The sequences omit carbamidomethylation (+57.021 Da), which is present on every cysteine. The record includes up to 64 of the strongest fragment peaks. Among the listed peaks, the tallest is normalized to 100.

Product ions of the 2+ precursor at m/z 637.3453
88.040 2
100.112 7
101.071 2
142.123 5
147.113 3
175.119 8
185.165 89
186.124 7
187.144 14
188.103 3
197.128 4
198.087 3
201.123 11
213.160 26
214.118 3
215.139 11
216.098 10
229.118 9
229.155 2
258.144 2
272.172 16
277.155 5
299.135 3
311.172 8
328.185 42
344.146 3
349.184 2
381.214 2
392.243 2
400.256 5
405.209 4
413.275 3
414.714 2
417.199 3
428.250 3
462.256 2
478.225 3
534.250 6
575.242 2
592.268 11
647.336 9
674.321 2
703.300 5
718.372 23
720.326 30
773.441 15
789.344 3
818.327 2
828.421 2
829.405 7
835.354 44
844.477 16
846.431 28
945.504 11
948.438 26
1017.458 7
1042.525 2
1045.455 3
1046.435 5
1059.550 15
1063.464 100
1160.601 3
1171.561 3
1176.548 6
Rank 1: LTNVQAIETER
Reliability: highly likely, 90%
Alternatives: none
Mods: none | Elemental formula: C53H92N16O20 | Calculated mass: 1272.6674 Da | Precursor error: +6.8 ppm | Share of listed intensity explained: 23% | Bond coverage: 9 of 10 | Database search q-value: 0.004 | Source protein: Putative Surface associated S-layer protein (NCAV_0187, A0A2K5AP30) | Neutral mass: 1272.676 Da | Order taken from the database: T9-E10
Identified fragments: [(101.071, "imm Q"), (175.119, "y1"), (187.144, "a2"), (197.128, "b2-H2O"), (215.139, "b2"), (311.172, "b3-H2O"), (400.256, "a4"), (405.209, "y3"), (414.714, "y7-H2O²⁺"), (428.250, "b4"), (534.250, "y4"), (647.336, "y5"), (718.372, "y6"), (828.421, "y7-H2O"), (829.405, "y7-NH3"), (846.431, "y7"), (945.504, "y8"), (1042.525, "y9-NH3"), (1059.550, "y9"), (1160.601, "y10")]

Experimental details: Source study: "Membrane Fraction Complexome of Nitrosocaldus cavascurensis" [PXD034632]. The sample is from Candidatus Nitrosocaldus cavascurensis. The sample: material: cell membrane fraction; medium: freshwater medium with 1 mM ammonium chloride and 1 mM pyruvate; setting: bioreactor batch culture at 68 °C, pH 7.0; extract: n-dodecyl-beta-D-maltoside solubilized membrane proteins, blue-native PAGE gel bands. The proteins had been digested by trypsin. Which instrument? Q Exactive HF. Where isotope peaks gave a fragment's charge, it was converted to its singly charged m/z.